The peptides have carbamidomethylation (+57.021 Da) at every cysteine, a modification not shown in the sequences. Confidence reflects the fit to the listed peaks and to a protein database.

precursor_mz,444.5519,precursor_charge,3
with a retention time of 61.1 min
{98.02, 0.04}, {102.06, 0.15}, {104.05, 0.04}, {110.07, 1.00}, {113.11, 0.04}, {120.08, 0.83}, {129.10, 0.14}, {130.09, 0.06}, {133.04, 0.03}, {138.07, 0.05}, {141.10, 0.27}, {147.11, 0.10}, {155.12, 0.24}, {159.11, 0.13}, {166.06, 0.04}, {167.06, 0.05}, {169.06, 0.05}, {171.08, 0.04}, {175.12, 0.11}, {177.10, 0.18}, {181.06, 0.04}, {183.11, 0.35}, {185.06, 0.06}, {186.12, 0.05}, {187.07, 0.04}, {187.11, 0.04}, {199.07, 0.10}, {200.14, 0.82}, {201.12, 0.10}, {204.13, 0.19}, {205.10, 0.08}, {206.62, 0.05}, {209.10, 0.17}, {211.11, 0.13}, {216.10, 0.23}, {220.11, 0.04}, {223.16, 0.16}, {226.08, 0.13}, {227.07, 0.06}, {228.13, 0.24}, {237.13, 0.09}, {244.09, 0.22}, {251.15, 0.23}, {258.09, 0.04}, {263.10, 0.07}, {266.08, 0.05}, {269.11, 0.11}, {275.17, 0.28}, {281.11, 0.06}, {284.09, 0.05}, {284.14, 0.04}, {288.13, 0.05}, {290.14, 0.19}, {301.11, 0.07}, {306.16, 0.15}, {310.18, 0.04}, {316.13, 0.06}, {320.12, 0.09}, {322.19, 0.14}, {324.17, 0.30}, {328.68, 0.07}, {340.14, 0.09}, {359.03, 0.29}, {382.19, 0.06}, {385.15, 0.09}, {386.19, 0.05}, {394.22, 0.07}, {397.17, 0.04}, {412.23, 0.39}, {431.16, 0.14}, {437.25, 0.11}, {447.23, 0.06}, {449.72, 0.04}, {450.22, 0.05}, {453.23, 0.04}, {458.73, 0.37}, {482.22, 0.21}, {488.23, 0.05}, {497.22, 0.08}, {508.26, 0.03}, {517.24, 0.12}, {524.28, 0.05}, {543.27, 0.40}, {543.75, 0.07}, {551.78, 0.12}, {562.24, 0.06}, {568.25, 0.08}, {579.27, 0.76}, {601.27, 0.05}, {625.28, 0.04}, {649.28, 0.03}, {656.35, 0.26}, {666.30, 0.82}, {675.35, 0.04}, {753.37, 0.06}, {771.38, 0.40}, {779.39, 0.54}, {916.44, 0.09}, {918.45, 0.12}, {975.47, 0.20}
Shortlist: {"INEGFDLMHAGK": "99%"}
Elemental formula: C58H90N16O18S; Theoretical neutral mass: 1330.6340 Da; Mass error: -0.1 ppm; Intensity explained: 43%; Bond coverage: 10 of 11; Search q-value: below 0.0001
Identified fragments: {"110.07": "imm H", "120.08": "imm F", "200.14": "a2", "771.38": "y7", "543.27": "y5", "412.23": "y4", "275.17": "y3", "656.35": "y6", "228.13": "b2", "975.47": "y9", "204.13": "y2", "102.06": "imm E", "129.10": "y1-H2O", "211.11": "b2-NH3", "918.45": "y8", "147.11": "y1", "320.12": "int GFD", "340.14": "int MHA", "497.22": "int DLMH", "301.11": "int NEG", "394.22": "y4-H2O", "328.68": "y6++", "543.75": "y10-H2O++", "753.37": "y7-H2O", "130.09": "y1-NH3", "382.19": "int LMH", "206.62": "y4++", "601.27": "y11-NH3++", "186.12": "y2-H2O", "488.23": "y9++", "386.19": "y7++", "104.05": "imm M", "453.23": "int LMHA", "397.17": "b4-NH3", "187.11": "y2-NH3"}

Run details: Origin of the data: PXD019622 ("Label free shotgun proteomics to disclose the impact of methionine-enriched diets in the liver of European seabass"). Biological source: Dicentrarchus labrax. Sample details: material: liver; time: 85 days of feeding. The digest was prepared with trypsin. The peptides were measured on Q Exactive.